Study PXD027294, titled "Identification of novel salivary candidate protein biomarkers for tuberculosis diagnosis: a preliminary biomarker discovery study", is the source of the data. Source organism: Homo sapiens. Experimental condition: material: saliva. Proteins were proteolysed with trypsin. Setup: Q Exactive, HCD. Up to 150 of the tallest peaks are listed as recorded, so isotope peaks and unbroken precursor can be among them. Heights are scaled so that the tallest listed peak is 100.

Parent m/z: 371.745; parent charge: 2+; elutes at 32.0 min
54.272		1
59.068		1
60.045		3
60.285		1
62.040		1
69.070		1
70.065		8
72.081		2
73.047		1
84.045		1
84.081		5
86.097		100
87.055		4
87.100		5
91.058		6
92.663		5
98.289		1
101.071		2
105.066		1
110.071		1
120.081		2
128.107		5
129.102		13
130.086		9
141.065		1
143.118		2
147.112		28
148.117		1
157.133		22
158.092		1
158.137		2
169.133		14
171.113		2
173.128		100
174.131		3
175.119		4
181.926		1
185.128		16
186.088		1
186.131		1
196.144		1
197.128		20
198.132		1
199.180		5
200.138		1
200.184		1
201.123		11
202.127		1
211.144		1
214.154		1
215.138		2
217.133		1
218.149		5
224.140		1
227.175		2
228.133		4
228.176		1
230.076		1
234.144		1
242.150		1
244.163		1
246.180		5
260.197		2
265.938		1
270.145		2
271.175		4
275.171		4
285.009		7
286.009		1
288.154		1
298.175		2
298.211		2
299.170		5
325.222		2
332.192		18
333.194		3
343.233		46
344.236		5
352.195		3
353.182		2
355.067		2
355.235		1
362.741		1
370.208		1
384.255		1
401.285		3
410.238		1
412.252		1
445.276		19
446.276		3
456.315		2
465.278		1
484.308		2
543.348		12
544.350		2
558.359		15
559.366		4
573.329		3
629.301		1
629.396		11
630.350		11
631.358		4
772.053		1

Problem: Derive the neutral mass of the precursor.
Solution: 741.475 Da [(m/z − 1.00728) × 2].

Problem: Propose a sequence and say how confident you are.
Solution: LAILGGAK [high]

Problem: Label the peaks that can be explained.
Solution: 84.081 immonium K-NH3 | 86.097 immonium L/I | 87.100 immonium L/I iso1 | 129.102 y1-H2O | 130.086 y1-NH3 | 143.118 int. LG-CO | 147.112 y1 | 148.117 y1 iso1 | 157.133 a2 | 158.137 a2 iso1 | 171.113 int. LG | 185.128 b2 | 186.088 int. GGA | 186.131 b2 iso1 | 199.180 int. IL-CO | 200.138 y2-H2O | 200.184 int. IL-CO iso1 | 201.123 y2-NH3 | 202.127 y2-NH3 iso1 | 218.149 y2 | 227.175 int. IL | 228.133 int. LGG | 228.176 int. IL iso1 | 275.171 y3 | 298.211 b3 | 299.170 int. LGGA | 332.192 y4 | 333.194 y4 iso1 | 355.235 int. AILG | 362.741 p-H2O++ | 445.276 y5 | 446.276 y5 iso1 | 558.359 y6 | 559.366 y6 iso1 | 629.396 y7

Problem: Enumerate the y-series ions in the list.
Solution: y1, y2, y3, y4, y5, y6 and y7.

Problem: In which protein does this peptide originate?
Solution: Phosphoglycerate kinase 1 (PGK1, P00558), residues 209 to 216 (shared; other genes: 1).